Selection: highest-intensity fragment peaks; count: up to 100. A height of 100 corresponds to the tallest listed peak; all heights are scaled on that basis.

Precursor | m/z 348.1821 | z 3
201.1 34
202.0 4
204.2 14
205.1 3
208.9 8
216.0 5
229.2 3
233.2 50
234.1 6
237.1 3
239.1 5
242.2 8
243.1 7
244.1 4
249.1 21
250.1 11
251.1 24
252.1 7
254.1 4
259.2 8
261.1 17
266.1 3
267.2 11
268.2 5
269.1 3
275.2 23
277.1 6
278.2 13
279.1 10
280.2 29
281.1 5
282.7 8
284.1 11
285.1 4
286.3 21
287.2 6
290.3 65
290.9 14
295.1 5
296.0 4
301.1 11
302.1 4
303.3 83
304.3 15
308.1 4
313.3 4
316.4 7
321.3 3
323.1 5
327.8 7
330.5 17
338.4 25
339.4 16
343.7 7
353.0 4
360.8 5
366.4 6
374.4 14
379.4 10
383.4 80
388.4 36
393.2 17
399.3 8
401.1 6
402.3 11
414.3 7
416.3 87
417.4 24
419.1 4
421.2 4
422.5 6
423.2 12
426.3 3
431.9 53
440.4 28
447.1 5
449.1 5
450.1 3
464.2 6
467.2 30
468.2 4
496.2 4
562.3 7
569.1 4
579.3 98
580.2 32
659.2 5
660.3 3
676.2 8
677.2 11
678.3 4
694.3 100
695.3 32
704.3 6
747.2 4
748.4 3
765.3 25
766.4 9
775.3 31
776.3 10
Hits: {"YNADYIKR": "99%"}
Calculated monoisotopic mass: 1041.5243 Da | Precursor mass error: +0.1 ppm | Matched intensity: 43% | Cleavages seen: 6 of 7 | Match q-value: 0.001 | Protein match: Putative NAD(P)H nitroreductase YfkO (yfkO, O34475) | Location: 95-102
Fragment annotation: b2 = 278.2; y4²⁺ = 290.3; y2 = 303.3; y6²⁺ = 383.4; y3 = 416.3; y3 isotope = 417.4; y7²⁺ = 440.4; y4 = 579.3; y4 isotope = 580.2; y5 = 694.3; y5 isotope = 695.3; y6 = 765.3; y6 isotope = 766.4

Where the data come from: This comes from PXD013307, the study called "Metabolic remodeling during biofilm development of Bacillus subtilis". The sample derives from Bacillus subtilis subsp. subtilis NCIB 3610 = ATCC 6051 = DSM 10. Conditions of this sample: strain: NCIB 3610; material: pellicle biofilm cells; time: 28 h. Protein cleavage by trypsin. Fragmentation: HCD. Fragments were measured at unit resolution, so match them within 0.5 m/z.